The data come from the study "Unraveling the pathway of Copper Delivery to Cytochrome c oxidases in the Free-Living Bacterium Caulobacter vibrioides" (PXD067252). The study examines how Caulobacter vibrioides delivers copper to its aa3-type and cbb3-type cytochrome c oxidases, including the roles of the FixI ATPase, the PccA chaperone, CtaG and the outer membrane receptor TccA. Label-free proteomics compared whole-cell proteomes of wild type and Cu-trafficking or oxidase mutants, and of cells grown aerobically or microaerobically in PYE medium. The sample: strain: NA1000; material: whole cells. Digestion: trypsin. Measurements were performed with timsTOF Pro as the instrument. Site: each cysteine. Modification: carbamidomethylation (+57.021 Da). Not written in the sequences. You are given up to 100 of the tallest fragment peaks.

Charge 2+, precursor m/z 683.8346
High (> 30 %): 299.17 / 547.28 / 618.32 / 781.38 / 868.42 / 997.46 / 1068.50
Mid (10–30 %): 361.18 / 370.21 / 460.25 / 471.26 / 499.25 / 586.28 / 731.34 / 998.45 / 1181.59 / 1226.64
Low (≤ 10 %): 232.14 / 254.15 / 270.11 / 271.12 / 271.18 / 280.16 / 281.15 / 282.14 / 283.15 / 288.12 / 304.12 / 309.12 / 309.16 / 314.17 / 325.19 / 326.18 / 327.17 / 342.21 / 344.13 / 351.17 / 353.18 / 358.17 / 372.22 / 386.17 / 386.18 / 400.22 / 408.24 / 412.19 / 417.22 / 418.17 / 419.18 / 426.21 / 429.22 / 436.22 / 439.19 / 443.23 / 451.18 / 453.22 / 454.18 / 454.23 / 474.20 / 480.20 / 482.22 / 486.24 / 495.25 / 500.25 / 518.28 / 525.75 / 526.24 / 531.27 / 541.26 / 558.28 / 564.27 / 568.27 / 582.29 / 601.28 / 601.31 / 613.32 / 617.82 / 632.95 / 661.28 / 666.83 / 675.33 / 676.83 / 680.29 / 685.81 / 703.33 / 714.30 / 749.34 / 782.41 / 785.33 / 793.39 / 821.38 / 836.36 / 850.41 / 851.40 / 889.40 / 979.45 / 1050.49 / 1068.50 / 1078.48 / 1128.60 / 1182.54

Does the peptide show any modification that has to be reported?
No, none.

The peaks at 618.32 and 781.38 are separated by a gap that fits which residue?
The gap equals 163.06 and corresponds to tyrosine (Y), which has a residue mass of 163.06.

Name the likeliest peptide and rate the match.
1. ANIAESYASVEGR, 0.99

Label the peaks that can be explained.
y2 = 232.14, int AES-H2O = 270.11, a3 = 271.18, b3-NH3 = 282.14, int AES = 288.12, b3 = 299.17, int IAE = 314.17, a4 = 342.21, b4-NH3 = 353.18, y3 = 361.18, b4 = 370.21, y4-NH3 = 443.23, int AESY = 451.18, y4 = 460.25, a5 = 471.26, b5-NH3 = 482.22, b5 = 499.25, y10-H2O 2+ = 525.75, y10-NH3 2+ = 526.24, y5 = 547.28, a6 = 558.28, b6-H2O = 568.27, y11-H2O 2+ = 582.29, b6 = 586.28, y6 = 618.32, prec-NH3 2+ = 675.33, b7-H2O = 731.34, y7 = 781.38, y8-H2O = 850.41, y8 = 868.42, b9-H2O = 889.40, y9-H2O = 979.45, y9 = 997.46, y10-H2O = 1050.49, y10 = 1068.50, y11 = 1181.59

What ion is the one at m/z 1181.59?
The ion y11 accounts for m/z 1181.59: the last 11 residues (IAESYASVEGR), charge 1+.

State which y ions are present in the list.
y2, y3, y4, y5, y6, y7, y8, y9, y10 and y11.